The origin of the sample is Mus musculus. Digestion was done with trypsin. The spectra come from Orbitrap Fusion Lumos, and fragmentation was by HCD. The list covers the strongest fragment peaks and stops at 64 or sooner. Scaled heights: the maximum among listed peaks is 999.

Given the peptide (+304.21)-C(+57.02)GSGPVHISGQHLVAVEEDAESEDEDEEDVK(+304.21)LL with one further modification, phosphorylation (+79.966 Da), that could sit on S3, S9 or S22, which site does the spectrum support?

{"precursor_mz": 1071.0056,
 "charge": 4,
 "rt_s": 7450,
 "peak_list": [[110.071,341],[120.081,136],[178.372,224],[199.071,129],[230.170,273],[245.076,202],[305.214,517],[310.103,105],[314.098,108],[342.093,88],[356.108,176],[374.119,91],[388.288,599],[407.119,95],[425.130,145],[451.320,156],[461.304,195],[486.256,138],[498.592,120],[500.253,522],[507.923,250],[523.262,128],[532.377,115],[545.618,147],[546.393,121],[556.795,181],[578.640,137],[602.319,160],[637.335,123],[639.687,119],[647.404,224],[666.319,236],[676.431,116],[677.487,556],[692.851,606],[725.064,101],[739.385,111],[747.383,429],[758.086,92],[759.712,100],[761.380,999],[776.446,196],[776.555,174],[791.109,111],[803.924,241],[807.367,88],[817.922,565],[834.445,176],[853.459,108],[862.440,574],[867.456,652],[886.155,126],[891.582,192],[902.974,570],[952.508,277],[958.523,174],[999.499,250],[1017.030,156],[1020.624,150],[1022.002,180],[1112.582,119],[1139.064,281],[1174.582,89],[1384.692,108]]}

Supporting ion data: b_11++ at 692.851, b_12++ at 761.380 and b_14++ at 867.456. Fit: S22, not S9. Judged by b_11++ at 692.851, b_12++ at 761.380 and b_14++ at 867.456, the fit is to S22 and not to S3. Site assignment: S22 ((+304.21)-C(+57.02)GSGPVHISGQHLVAVEEDAES(+79.97)EDEDEEDVK(+304.21)LL).

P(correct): 0.99
Assigned peaks: 110.071 -> imm. H, 245.076 -> internal ED, 305.214 -> whole tag, 356.108 -> internal EED-H2O, 374.119 -> internal EED, 500.253 -> b_7++, 507.923 -> b_12+++, 532.377 -> internal VK(+304.21), 545.618 -> b_13+++, 546.393 -> internal K(+304.21)L, 556.795 -> b_8++, 578.640 -> b_14+++, 602.319 -> b_15+++, 647.404 -> internal DVK(+304.21), 666.319 -> b_4+, 677.487 -> y_3+, 692.851 -> b_11++, 759.712 -> b_19+++, 761.380 -> b_12++, 776.446 -> internal EDVK(+304.21), 776.555 -> y_4+, 817.922 -> b_13++, 834.445 -> a_6+, 862.440 -> b_6+, 867.456 -> b_14++, 891.582 -> y_5+, 902.974 -> b_15++, 952.508 -> b_16++, 999.499 -> b_7+, 1017.030 -> b_17++, 1020.624 -> y_6+, 1112.582 -> b_8+, 1139.064 -> b_19++, 1174.582 -> b_20++, 1384.692 -> b_11+